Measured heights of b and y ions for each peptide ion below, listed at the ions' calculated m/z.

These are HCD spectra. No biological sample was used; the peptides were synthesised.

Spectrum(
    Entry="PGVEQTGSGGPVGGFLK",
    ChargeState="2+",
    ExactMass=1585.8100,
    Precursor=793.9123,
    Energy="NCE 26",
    masses=[147.113, 155.081, 254.150, 260.197, 383.193, 407.265, 464.287, 511.251, 521.308, 538.790, 602.820, 612.299, 620.377, 667.341, 669.320, 716.875, 717.429, 745.386, 756.352, 774.451, 813.374, 831.472, 870.395, 918.504, 967.448, 975.526, 1066.516, 1076.573, 1123.538, 1180.559, 1204.632, 1327.628, 1333.675, 1432.743, 1440.712, 1489.765],
    heights=[39, 53, 68, 36, 100, 11, 20, 53, 65, 1, 5, 36, 2, 6, 8, 6, 22, 6, 14, 24, 9, 46, 10, 26, 2, 86, 21, 69, 4, 10, 37, 15, 33, 4, 13, 7],
    ion=["y1", "b2", "b3", "y2", "b4", "y3", "y4", "b5", "y5", "y12++", "y13++", "b6", "y6", "y14++", "b7", "y15++", "y7", "y16++", "b8", "y8", "b9", "y9", "b10", "y10", "b11", "y11", "b12", "y12", "b13", "b14", "y13", "b15", "y14", "y15", "b16", "y16"]
)

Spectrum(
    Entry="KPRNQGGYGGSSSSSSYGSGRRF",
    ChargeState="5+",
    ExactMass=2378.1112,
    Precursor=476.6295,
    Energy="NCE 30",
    masses=[166.086, 322.187, 339.502, 340.185, 369.704, 421.717, 426.206, 451.236, 465.233, 479.746, 508.257, 508.749, 513.238, 551.773, 552.265, 595.289, 595.781, 624.358, 638.805, 639.297, 682.813, 958.485],
    heights=[15, 2, 1, 8, 5, 16, 2, 14, 43, 19, 40, 91, 2, 23, 100, 10, 55, 2, 3, 17, 2, 2],
    ion=["y1", "y2", "y9+++", "y6++", "b7++", "y7++", "b13+++", "b8++", "y8++", "b9++", "b10++", "y9++", "b16+++", "b11++", "y10++", "b12++", "y11++", "b5", "b13++", "y12++", "y13++", "b9"]
)

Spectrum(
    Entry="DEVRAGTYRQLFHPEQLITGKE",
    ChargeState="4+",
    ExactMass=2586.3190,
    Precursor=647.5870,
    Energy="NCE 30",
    masses=[148.060, 245.077, 276.155, 333.177, 434.225, 507.777, 525.267, 547.309, 600.632, 628.305, 643.318, 660.393, 681.013, 718.708, 718.868, 752.390, 770.412, 771.398, 787.397, 848.462, 900.445, 964.474, 1021.016, 1077.558],
    heights=[33, 5, 8, 5, 7, 28, 5, 3, 27, 7, 100, 4, 53, 10, 17, 11, 9, 15, 82, 3, 4, 6, 5, 4],
    ion=["y1", "b2", "y2", "y3", "y4", "y9++", "b13+++", "y5", "b15+++", "b6", "b16+++", "y6", "b17+++", "b18+++", "b12++", "b19+++", "y13++", "b20+++", "b13++", "y14++", "b15++", "b16++", "b17++", "b18++"]
)

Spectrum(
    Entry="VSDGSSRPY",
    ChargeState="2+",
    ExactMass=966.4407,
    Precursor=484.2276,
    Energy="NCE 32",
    masses=[182.081, 187.108, 279.134, 302.135, 435.235, 522.267, 609.299, 666.321, 689.321, 781.348, 786.374, 868.380],
    heights=[5, 22, 14, 1, 3, 16, 14, 75, 3, 83, 1, 100],
    ion=["y1", "b2", "y2", "b3", "y3", "y4", "y5", "y6", "b7", "y7", "b8", "y8"]
)

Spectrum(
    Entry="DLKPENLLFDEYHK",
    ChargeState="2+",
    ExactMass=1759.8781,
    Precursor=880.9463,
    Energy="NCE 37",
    masses=[147.113, 284.172, 447.235, 576.278, 691.305, 823.433, 838.373, 951.457, 1064.541, 1178.584, 1307.627, 1404.679],
    heights=[24, 75, 36, 26, 33, 100, 36, 23, 12, 17, 11, 60],
    ion=["y1", "y2", "y3", "y4", "y5", "y13++", "y6", "y7", "y8", "y9", "y10", "y11"]
)

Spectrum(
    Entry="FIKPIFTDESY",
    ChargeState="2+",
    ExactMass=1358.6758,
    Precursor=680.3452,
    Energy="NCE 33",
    masses=[182.081, 261.160, 269.113, 389.255, 398.156, 424.257, 481.771, 486.307, 513.183, 546.292, 589.808, 599.392, 614.230, 746.460, 761.299, 847.508, 962.535, 971.436, 1091.577, 1099.531, 1178.609, 1212.615],
    heights=[100, 17, 84, 4, 2, 3, 9, 18, 1, 2, 1, 16, 2, 15, 3, 8, 20, 6, 11, 14, 4, 1],
    ion=["y1", "b2", "y2", "b3", "y3", "b7++", "b8++", "b4", "y4", "b9++", "b10++", "b5", "y5", "b6", "y6", "b7", "b8", "y8", "b9", "y9", "b10", "y10"]
)

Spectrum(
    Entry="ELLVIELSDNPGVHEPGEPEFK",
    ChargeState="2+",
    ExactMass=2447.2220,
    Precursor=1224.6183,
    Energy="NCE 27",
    masses=[243.134, 294.181, 356.218, 455.286, 520.277, 568.370, 697.413, 803.393, 810.497, 876.415, 897.529, 932.436, 997.479, 1012.556, 1047.013, 1069.495, 1103.555, 1322.638, 1436.680, 1551.707, 1638.740, 1645.843, 1751.823, 1880.866],
    heights=[26, 14, 48, 44, 63, 17, 41, 100, 16, 8, 7, 19, 18, 10, 9, 26, 11, 47, 28, 10, 23, 22, 11, 10],
    ion=["b2", "y2", "b3", "b4", "y4", "b5", "b6", "y7", "b7", "y16++", "b8", "y8", "y18++", "b9", "y19++", "y9", "y20++", "y12", "y13", "y14", "y15", "b15", "y16", "y17"]
)